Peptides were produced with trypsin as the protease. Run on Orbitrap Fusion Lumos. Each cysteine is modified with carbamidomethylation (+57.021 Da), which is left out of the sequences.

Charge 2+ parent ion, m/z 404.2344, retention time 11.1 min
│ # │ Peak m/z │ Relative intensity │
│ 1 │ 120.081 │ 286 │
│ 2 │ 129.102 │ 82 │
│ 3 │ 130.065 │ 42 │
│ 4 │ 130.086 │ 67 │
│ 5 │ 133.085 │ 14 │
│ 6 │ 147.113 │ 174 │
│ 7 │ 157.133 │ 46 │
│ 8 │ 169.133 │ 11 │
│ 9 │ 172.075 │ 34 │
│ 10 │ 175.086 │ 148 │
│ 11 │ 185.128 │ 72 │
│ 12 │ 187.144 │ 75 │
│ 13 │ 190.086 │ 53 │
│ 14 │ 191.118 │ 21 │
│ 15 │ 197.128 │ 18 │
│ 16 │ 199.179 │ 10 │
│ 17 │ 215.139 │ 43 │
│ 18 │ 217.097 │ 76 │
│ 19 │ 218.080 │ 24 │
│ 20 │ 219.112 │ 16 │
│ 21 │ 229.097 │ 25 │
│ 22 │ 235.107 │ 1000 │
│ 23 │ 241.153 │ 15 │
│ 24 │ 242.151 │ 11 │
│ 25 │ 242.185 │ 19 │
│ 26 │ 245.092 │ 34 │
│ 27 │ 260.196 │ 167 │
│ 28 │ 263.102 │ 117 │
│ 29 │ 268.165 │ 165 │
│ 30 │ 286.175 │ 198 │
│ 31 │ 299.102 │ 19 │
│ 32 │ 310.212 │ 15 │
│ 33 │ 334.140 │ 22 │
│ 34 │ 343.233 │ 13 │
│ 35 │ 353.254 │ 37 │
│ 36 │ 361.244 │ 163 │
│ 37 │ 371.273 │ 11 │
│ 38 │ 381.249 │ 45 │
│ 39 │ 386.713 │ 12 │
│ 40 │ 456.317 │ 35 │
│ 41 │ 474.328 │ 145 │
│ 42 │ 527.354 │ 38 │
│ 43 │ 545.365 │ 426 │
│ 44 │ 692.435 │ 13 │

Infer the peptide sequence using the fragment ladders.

The 2+ precursor at m/z 404.2344 corresponds to a neutral mass of 806.454 Da.

The y ions, taken from the C-terminus, build up from water plus a proton (19.018):
y1 147.113: +128.095 = K
y2 260.196: +113.083 = L/I
y3 361.244: +101.048 = T
y4 474.328: +113.084 = L/I
y5 545.365: +71.037 = A
y6 692.435: +147.070 = F
MH+ minus the last y ion: 115.03 = D

Here is the b series, read from the N-terminus and starting from a proton (1.007):
b2 263.102: +262.095 = possibly D + F, or M + M
b3 334.140: +71.038 = A

Sequence matched: DFALTIK (theoretical mass 806.454 Da). Note that the steps do not separate L from I.

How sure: 99%
Assignments:
- F immonium, 120.081
- y1-H2O+, 129.102
- y1-NH3+, 130.086
- y1+, 147.113
- int(AL-CO), 157.133
- int(AL), 185.128
- int(LT-CO), 187.144
- int(FA-CO), 191.118
- int(LT-H2O), 197.128
- int(LT), 215.139
- int(FA), 219.112
- a2+, 235.107
- y2-H2O+, 242.185
- b2-H2O+, 245.092
- y2+, 260.196
- b2+, 263.102
- int(ALT-H2O), 268.165
- int(ALT), 286.175
- b3+, 334.140
- y3-H2O+, 343.233
- y3+, 361.244
- y4-H2O+, 456.317
- y4+, 474.328
- y5-H2O+, 527.354
- y5+, 545.365
- y6+, 692.435